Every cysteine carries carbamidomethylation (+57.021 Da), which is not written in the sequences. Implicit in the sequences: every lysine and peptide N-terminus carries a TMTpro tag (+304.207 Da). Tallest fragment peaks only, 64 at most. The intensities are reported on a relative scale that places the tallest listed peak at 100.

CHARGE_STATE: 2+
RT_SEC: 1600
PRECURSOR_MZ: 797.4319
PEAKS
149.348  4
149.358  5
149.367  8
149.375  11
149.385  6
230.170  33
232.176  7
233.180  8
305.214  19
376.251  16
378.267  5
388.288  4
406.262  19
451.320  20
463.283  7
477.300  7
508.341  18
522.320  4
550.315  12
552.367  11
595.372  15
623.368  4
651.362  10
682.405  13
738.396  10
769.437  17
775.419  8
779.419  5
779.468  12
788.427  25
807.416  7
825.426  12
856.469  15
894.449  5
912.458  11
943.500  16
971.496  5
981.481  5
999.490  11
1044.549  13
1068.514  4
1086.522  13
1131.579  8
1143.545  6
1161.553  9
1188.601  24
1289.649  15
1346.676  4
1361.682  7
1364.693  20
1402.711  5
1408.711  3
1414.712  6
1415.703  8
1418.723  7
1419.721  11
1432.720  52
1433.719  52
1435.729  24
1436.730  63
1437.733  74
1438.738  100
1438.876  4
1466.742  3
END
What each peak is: 451.320 [y1 +K], 508.341 [y2 +G], 595.372 [y3 +S], 682.405 [y4 +S], 769.437 [y5 +S], 856.469 [y6 +S], 943.500 [y7 +S], 1044.549 [y8 +T], 1131.579 [y9 +S], 1188.601 [y10 +G], 406.262 [b1 +T], 463.283 [b2 +G], 550.315 [b3 +S], 651.362 [b4 +T], 738.396 [b5 +S], 825.426 [b6 +S], 912.458 [b7 +S], 999.490 [b8 +S], 1086.522 [b9 +S], 1143.545 [b10 +G], 807.416 [b6-H2O], 894.449 [b7-H2O], 981.481 [b8-H2O], 1068.514 [b9-H2O], 378.267 [a1], 522.320 [a3], 623.368 [a4], 971.496 [a8], 788.427 [precursor-H2O^2], 305.214 [tag ion]
Possible identities:
* TGSTSSSSSGK (firm)
PTMs: only the fixed ones
Elemental formula: C52[13C]14H114N14[15N]4O26
Theoretical neutral mass: 1592.8503 Da
Mass error: -0.6 ppm
Bond coverage: 10 of 10
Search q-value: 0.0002
Order not fixed by the main ion series: none

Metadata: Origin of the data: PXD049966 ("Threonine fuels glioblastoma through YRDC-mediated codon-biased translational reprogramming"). Species: Homo sapiens. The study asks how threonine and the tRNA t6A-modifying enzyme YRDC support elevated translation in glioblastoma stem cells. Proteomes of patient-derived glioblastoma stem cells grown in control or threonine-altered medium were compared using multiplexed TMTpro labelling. Sample details: strain: GSC456; material: glioblastoma stem cells; health: glioblastoma; fraction: 04. The protein sample was treated with trypsin for digestion. These are HCD spectra acquired on Orbitrap Fusion Lumos.